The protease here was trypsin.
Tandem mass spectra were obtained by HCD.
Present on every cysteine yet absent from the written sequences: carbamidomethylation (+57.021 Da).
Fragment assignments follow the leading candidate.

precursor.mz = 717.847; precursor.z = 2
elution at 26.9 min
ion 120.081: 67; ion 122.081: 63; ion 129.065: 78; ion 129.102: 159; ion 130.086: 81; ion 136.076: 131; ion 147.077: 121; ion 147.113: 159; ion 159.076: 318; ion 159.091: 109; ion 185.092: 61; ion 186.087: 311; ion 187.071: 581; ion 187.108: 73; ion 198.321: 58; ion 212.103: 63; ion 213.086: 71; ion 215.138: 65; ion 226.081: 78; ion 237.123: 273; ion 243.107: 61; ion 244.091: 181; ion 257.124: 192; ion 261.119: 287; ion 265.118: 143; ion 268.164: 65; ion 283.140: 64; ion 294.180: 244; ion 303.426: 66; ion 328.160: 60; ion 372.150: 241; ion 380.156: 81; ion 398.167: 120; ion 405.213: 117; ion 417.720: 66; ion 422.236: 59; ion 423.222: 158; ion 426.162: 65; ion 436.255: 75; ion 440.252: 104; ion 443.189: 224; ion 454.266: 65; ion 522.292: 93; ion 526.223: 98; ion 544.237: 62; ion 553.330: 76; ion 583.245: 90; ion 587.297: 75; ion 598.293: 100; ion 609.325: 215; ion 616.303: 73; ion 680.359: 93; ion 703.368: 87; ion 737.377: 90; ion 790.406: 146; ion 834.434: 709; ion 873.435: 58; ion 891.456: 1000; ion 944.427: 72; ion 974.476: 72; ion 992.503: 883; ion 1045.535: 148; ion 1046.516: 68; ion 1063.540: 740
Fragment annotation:
| m/z | ion |
|---|---|
| 147.11 | y1 |
| 294.18 | y2 |
| 423.22 | y3 |
| 522.29 | y4 |
| 609.33 | y5 |
| 680.36 | y6 |
| 737.38 | y7 |
| 834.43 | y8 |
| 417.72 | y8(2+) |
| 891.46 | y9 |
| 992.50 | y10 |
| 1063.54 | y11 |
| 187.07 | b2 |
| 244.09 | b3 |
| 372.15 | b4 |
| 443.19 | b5 |
| 544.24 | b6 |
| 129.10 | y1-H2O |
| 130.09 | y1-NH3 |
| 405.21 | y3-H2O |
| 1045.54 | y11-H2O |
| 1046.52 | y11-NH3 |
| 587.30 | y12-H2O(2+) |
| 616.30 | y13-NH3(2+) |
| 226.08 | b3-H2O |
| 426.16 | b5-NH3 |
| 526.22 | b6-H2O |
| 583.25 | b7-H2O |
| 159.08 | a2 |
| 129.07 | AG internal |
| 186.09 | GQ internal |
| 187.11 | SV internal |
| 212.10 | GPG internal |
| 257.12 | AGQ internal |
| 283.14 | GPGA internal |
| 328.16 | AGQA internal |
| 120.08 | immonium F |
Best candidate: DAGQATGPGASVEFK [very high]
Modifications: none
Calculated mass: 1433.6787 Da
Bonds covered: 13 of 14
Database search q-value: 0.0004